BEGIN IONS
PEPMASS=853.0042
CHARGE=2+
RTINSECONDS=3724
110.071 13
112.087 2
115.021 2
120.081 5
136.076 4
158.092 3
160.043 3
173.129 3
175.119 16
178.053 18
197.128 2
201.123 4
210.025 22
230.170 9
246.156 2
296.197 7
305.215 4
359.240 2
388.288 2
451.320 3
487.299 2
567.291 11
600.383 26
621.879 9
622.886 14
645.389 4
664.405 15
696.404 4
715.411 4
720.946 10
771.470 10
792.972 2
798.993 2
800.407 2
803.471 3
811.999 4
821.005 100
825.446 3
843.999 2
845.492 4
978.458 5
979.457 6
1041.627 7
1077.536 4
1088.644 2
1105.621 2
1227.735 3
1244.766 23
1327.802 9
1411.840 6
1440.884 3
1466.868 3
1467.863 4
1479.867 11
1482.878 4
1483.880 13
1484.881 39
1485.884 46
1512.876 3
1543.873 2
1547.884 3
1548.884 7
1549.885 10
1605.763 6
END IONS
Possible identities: {"VTIM(+15.99)PK(+304.21)DIQLAR": 0.99}
Elemental formula: C69[13C]7H134N18[15N]2O21S; Theoretical neutral mass: 1703.9929 Da; Explained intensity: 48%; Bond coverage: 10 of 11; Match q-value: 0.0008; Order taken from the database: P5-K6
Annotated peaks:
y(1)+	175.119
y(2)+	246.156
y(3)+	359.240
y(4)+	487.299
y(5)+	600.383
y(6)+	715.411
y(8)+	1244.766
y(8)++	622.886
y(9)++	696.404
y(11)++	803.471
b(2)+	201.123
b(7)+	1105.621
y(1)-NH3+	158.092
y(8)-NH3+	1227.735
y(9)-CH4SO+	1327.802
y(9)-CH4SO++	664.405
y(10)-CH4SO+	1440.884
y(11)-CH4SO++	771.470
b(3)-H2O+	296.197
b(7)-CH4SO+	1041.627
b(11)-H2O+	1512.876
a(2)+	173.129
precursor-CH4SO++	821.005
precursor-H2O++	843.999
int(PK(+304.21)D)	645.389
immonium R-NH3	112.087
tag ion	305.215

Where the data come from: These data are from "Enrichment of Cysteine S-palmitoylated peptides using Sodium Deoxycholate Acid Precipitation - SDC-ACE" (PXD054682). The study's record names Acyrthosiphon pisum and Mus musculus. Sample conditions: material: tissue membrane protein fraction (pooled TMT mix of six tissues); tmt channels: kidney, heart, brain, liver, brown adipose tissue, white adipose tissue (2 replicates each), tissue mixture; extract: SDC-ACE enriched de-palmitoylated peptides; method: TMTpro labelling, high pH RP fractionation, Orbitrap Exploris 480, HCD; fraction: high pH fraction 04. Digestion: trypsin. Fragmentation technique: HCD.